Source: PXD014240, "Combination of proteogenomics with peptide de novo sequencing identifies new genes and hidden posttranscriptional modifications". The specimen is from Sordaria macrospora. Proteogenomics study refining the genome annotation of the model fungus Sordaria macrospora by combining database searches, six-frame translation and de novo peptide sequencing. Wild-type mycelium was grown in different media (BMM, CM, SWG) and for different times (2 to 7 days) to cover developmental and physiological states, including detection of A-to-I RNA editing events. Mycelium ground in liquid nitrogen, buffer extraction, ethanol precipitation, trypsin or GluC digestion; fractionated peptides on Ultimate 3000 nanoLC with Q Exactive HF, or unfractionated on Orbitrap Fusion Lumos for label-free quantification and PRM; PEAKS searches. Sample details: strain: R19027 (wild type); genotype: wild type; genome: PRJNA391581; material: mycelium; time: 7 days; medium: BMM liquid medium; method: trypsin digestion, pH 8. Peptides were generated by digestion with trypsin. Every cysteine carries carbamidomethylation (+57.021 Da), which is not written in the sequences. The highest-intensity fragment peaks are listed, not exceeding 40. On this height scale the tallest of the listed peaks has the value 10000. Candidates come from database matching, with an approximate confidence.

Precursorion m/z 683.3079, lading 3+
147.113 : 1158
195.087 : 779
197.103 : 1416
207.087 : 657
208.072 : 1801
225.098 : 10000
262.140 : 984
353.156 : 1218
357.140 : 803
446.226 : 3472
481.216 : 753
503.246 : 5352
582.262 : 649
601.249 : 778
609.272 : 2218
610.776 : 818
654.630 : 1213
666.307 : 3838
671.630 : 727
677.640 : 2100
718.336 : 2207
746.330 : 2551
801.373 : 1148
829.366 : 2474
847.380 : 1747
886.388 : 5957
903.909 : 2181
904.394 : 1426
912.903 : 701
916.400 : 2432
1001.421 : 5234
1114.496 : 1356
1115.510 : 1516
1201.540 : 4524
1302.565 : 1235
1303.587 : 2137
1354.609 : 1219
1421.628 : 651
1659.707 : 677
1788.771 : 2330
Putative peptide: SHQQQHTSLDGYYGPSDK (0.99)
Molecular formula: C87H126N26O32
Theoretical neutral mass: 2046.9031 Da
Precursor error: -0.6 ppm
Matched intensity: 77%
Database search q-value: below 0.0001
Protein match: Uncharacterized protein (SMACR_04152, A0A8S8ZQK9)
Observed mass: 2046.902 Da
Identified fragments: 147.113 [y1+] | 197.103 [a2+] | 207.087 [b2-H2O+] | 225.098 [b2+] | 262.140 [y2+] | 353.156 [b3+] | 357.140 [internal GPSD] | 446.226 [y4+] | 481.216 [b4+] | 503.246 [y5+] | 609.272 [b5+] | 666.307 [y6+] | 677.640 [precursor-NH3+++] | 718.336 [a6+] | 746.330 [b6+] | 829.366 [y7+] | 847.380 [b7+] | 886.388 [y8+] | 903.909 [y16-NH3++] | 916.400 [b8-H2O+] | 1001.421 [y9+] | 1114.496 [y10+] | 1201.540 [y11+] | 1421.628 [y13-H2O+]